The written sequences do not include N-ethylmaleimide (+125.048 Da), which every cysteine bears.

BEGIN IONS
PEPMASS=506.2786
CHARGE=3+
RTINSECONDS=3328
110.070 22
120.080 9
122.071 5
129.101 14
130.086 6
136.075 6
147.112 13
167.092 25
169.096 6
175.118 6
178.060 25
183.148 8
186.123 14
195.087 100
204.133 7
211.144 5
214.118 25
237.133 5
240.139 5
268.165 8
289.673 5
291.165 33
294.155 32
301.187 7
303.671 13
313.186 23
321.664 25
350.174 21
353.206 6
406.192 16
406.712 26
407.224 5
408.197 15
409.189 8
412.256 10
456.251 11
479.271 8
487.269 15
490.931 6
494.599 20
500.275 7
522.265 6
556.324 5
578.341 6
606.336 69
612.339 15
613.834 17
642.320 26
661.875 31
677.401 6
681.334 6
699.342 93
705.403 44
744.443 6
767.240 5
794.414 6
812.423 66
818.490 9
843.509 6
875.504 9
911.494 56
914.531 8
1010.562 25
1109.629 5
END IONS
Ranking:
#1 GHVNVVVIGHVDSGK (99%)
Monoisotopic mass: 1515.8158 Da
Precursor mass error: -1.2 ppm
Share of listed intensity explained: 84%
Backbone bonds with an ion: 13 of 14
Explained peaks: 110.070 = imm H, 129.101 = y1-H2O, 130.086 = y1-NH3, 147.112 = y1, 167.092 = a2, 186.123 = y2-H2O, 195.087 = b2, 204.133 = y2, 214.118 = VN internal, 237.133 = HV internal, 291.165 = y3, 294.155 = b3, 303.671 = b6++, 313.186 = VNV internal, 321.664 = y6++, 350.174 = y7++, 353.206 = b7++, 406.192 = y4, 406.712 = y8++, 408.197 = b4, 412.256 = VNVV internal, 456.251 = y9++, 487.269 = y14+++, 500.275 = p-H2O+++, 556.324 = b11++, 578.341 = a6, 606.336 = b6, 612.339 = y12++, 613.834 = b12++, 642.320 = y6, 661.875 = y13++, 681.334 = y7-H2O, 699.342 = y7, 705.403 = b7, 794.414 = y8-H2O, 812.423 = y8, 818.490 = b8, 875.504 = b9, 911.494 = y9, 1010.562 = y10, 1109.629 = y11

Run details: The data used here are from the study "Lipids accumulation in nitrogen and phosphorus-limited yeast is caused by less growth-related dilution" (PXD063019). Species listed for the study: Yarrowia lipolytica and Rhodotorula toruloides. Recorded for this sample: strain: IFO0880; material: cells; method: label-free data-dependent acquisition, Orbitrap Fusion Lumos. Digestion: trypsin. Fragmentation by HCD.